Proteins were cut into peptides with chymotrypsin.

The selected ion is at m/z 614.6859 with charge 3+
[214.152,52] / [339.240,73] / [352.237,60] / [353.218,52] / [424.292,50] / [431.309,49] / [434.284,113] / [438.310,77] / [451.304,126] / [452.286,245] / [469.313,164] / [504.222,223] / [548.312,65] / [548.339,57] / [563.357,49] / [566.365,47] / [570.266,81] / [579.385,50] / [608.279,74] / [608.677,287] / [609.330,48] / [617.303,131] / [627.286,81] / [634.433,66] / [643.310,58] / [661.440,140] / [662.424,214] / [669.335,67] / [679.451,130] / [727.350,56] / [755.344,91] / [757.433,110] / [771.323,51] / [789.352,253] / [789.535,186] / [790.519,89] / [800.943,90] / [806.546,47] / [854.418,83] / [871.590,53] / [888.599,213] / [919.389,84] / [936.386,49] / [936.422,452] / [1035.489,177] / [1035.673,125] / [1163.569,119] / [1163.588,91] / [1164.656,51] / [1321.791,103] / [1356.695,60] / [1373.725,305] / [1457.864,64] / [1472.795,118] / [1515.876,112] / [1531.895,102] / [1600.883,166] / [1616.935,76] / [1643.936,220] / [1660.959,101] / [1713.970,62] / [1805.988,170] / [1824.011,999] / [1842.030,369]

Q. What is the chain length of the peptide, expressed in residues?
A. The peptide is 16 residues long.

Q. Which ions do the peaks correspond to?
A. 504.22 y4+ | 617.30 y5+ | 789.35 y7+ | 936.42 y8+ | 1035.49 y9+ | 1163.59 y10+ | 1373.73 y12+ | 1472.80 y13+ | 1600.88 y14+ | 800.94 y14++ | 1713.97 y15+ | 469.31 b4+ | 566.37 b5+ | 679.45 b6+ | 1660.96 b15+ | 919.39 y8-NH3+ | 1356.70 y12-NH3+ | 352.24 b3-H2O+ | 353.22 b3-NH3+ | 451.30 b4-H2O+ | 452.29 b4-NH3+ | 661.44 b6-H2O+ | 662.42 b6-NH3+ | 789.54 b7-H2O+ | 790.52 b7-NH3+ | 888.60 b8-H2O+ | 1035.67 b9-H2O+ | 1321.79 b12-NH3+ | 1457.86 b13-H2O+ | 1515.88 b14-NH3+ | 1643.94 b15-NH3+ | 214.15 a2+ | 608.68 prec-H2O+++ | 1842.03 prec+ | 339.24 int PIK | 438.31 int LKVP

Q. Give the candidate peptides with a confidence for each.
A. QLKVPIKVFGDIHGQY (prob. 99%)

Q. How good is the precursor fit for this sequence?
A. Calculated m/z 614.6806 implies an error of +8.6 ppm.

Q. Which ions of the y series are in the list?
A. y4, y5, y7, y8, y9, y10, y12, y13, y14 and y15.

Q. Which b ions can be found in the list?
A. b4, b5, b6 and b15.

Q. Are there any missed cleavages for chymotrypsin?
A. The missed-cleavage count is 2, with no cut after L2 and F9.